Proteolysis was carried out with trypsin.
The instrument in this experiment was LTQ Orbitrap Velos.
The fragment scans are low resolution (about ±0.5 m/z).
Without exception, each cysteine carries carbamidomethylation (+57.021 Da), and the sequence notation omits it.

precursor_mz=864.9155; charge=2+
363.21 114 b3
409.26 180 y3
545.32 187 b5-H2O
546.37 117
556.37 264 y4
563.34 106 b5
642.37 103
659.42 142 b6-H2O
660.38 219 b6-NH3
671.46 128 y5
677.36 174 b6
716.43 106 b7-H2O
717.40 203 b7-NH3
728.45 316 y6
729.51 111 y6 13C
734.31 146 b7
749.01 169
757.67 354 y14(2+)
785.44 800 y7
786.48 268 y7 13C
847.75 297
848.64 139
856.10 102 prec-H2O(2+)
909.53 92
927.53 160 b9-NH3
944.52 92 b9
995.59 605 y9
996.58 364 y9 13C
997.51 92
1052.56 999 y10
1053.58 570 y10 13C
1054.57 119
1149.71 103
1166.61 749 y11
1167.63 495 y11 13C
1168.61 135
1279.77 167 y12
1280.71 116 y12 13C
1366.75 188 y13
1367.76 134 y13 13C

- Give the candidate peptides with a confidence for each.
  TNFSLNGPLGGDFSFR (99%)

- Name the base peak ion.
  The peak at m/z 1052.56 is the ion y10, which here means the last 10 residues (GPLGGDFSFR), charge 1+.

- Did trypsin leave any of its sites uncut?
  None were missed.

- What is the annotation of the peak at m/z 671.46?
  You are looking at y5 at m/z 671.46, which corresponds to the last 5 residues (DFSFR), charge 1+.